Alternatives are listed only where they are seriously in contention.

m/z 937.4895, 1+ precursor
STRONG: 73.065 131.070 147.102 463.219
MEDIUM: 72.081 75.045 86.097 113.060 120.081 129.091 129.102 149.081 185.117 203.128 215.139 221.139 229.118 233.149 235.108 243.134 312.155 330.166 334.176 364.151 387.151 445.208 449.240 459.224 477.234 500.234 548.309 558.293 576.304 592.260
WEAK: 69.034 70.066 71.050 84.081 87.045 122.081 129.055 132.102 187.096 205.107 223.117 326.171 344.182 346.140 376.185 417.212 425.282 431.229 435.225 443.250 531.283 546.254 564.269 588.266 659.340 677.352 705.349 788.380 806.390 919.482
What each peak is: V immonium = 72.081, L/I immonium = 86.097, F immonium = 120.081, y1 = 132.102, a2 = 215.139, y2 = 233.149, b2 = 243.134, b3 = 330.166, SFV internal = 334.176, y3-H2O = 344.182, ESF-H2O internal = 346.140, ESF internal = 364.151, FVE internal = 376.185, y4-H2O = 443.250, a4 = 449.240, b4-H2O = 459.224, ESFV internal = 463.219, b4 = 477.234, a5 = 548.309, b5-H2O = 558.293, b5 = 576.304, y6-H2O = 677.352, b6 = 705.349, b7-H2O = 788.380, b7 = 806.390, precursor-H2O = 919.482
Putative IDs:
1) IESFVETL (confidence 0.99)
Molecular formula: C43H68N8O15
Monoisotopic mass: 936.4804 Da
Error: +1.9 ppm
Explained intensity: 39%
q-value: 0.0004
Protein match: Translation initiation factor eIF2B subunit beta (EIF2B2, P49770)
Residues: 15-22
Residues the ladder does not order: I1-E2

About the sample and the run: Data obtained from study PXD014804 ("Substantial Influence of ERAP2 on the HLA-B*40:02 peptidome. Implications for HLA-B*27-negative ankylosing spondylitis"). Origin (species): Homo sapiens. The sample: strain: HMy2.C1R transfected with HLA-B*40:02; material: B lymphoblastoid cells; extract: HLA class I-bound peptides (W6/32 immunoaffinity, acid elution). No digest: the peptides were measured without adding a protease. The mass spectrometer used was Q Exactive, with HCD as the fragmentation method.